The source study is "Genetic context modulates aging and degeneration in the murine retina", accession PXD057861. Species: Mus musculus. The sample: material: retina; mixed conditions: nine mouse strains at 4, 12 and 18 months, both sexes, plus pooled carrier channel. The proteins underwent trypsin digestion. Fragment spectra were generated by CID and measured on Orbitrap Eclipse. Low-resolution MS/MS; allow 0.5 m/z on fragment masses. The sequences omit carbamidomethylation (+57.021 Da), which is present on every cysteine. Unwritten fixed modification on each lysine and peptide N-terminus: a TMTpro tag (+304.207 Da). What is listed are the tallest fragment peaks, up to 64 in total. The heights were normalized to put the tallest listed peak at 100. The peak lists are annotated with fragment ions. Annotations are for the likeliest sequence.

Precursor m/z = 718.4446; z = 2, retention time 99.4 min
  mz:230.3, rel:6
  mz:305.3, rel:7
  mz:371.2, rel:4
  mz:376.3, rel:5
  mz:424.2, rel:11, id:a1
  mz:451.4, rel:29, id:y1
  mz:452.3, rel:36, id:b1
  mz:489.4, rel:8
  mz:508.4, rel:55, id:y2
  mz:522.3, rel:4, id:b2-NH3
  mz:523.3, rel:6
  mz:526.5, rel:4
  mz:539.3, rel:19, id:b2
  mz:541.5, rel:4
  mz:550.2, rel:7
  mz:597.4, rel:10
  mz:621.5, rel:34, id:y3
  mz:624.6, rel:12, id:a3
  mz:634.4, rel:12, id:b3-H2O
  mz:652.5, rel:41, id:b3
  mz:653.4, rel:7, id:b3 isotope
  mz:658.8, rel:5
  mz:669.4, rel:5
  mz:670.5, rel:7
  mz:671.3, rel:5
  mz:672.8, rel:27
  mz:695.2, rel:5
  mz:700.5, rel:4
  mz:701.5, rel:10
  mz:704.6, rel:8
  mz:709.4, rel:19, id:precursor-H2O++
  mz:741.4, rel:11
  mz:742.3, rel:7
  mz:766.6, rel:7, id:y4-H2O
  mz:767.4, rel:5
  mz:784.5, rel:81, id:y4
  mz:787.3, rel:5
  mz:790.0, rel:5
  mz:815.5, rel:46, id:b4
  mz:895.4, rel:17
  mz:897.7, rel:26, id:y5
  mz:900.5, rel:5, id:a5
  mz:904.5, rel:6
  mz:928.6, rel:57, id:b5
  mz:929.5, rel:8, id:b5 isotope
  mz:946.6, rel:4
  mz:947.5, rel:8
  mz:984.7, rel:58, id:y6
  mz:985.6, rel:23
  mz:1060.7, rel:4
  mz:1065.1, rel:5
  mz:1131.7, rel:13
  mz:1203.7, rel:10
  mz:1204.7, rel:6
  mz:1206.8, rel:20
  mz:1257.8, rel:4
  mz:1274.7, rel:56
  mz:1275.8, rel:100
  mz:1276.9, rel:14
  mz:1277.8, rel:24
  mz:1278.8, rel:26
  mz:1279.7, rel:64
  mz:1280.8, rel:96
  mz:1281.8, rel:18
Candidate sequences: {"FSIYLGK": "99%"}
Formula: C57[13C]14H112N10[15N]4O16
Error: +1.0 ppm
Share of listed intensity explained: 45%
Bonds covered: 6 of 6
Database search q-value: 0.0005
Source protein: Arrestin-C (Arr3, Q9EQP6)
Residues: 14-20
Species: Mus musculus
Neutral mass: 1434.875 Da
Residues the ladder does not order: none